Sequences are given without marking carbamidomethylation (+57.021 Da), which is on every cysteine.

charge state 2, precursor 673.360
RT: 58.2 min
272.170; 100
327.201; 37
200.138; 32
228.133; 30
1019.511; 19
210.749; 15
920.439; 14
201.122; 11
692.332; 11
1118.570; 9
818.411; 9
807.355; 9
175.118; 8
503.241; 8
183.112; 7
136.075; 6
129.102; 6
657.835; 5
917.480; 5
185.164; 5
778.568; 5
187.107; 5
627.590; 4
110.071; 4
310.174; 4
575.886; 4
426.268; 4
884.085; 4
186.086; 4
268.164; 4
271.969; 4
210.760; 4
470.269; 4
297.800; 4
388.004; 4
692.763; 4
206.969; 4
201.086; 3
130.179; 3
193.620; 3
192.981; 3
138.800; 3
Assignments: [(175.118, "y1"), (272.170, "y2"), (692.332, "y6"), (807.355, "y7"), (920.439, "y8"), (1019.511, "y9"), (1118.570, "y10"), (228.133, "b2"), (327.201, "b3"), (426.268, "b4"), (310.174, "b3-NH3"), (200.138, "a2")]
Candidates:
#1 NLVVIDFASDPR	confident, 99%
Modified residues: none
Intensity explained: 64%
Bond coverage: 7 of 11
Neutral mass: 1344.705 Da

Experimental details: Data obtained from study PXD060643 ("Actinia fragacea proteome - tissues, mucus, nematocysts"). The sample material stems from Actinia fragacea. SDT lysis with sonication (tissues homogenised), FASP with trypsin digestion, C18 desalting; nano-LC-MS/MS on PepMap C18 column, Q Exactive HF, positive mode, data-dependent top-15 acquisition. Conditions of this sample: extract: SDT buffer protein extract, trypsin digest. Cleaved with trypsin. The measurements were made on Q Exactive HF.